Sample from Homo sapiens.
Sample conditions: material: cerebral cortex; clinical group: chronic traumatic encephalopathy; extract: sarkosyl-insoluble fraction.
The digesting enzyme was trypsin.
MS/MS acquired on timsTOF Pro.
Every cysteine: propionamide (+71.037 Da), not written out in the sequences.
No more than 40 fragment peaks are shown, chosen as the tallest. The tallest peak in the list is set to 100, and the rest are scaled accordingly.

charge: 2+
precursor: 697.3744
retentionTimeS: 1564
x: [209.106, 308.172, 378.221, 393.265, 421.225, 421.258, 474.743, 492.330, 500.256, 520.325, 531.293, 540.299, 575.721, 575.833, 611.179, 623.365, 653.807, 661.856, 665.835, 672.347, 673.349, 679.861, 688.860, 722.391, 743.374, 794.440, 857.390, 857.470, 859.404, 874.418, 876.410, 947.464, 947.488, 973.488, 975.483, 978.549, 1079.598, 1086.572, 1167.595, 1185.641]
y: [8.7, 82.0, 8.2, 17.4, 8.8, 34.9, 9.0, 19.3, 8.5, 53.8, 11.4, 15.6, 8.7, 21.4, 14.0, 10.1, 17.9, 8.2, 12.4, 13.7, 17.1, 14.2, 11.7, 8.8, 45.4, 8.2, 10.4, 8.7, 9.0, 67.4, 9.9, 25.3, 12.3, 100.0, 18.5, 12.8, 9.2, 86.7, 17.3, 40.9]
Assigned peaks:
209.11: b2
308.17: b3
421.26: b4
492.33: a5
500.26: y4
520.33: b5
661.86: y12(2+)
672.35: y6
688.86: precursor-NH3(2+)
722.39: b7
743.37: y7
857.39: y8-NH3
874.42: y8
973.49: y9
1086.57: y10
1185.64: y11
ID: AHVIVMAATNRPN
Est. probability: 0.99
Mods: none
Molecular formula: C59H100N20O17S
Theoretical neutral mass: 1392.7296 Da
Precursor mass error: +3.3 ppm
Bond coverage: 8 of 12
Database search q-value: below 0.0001
Protein match: Transitional endoplasmic reticulum ATPase (VCP, P55072)
Measured neutral mass: 1392.734 Da
Termini: one end was not made by the enzyme
Stretches of unproven order: A8-T9, N10-N13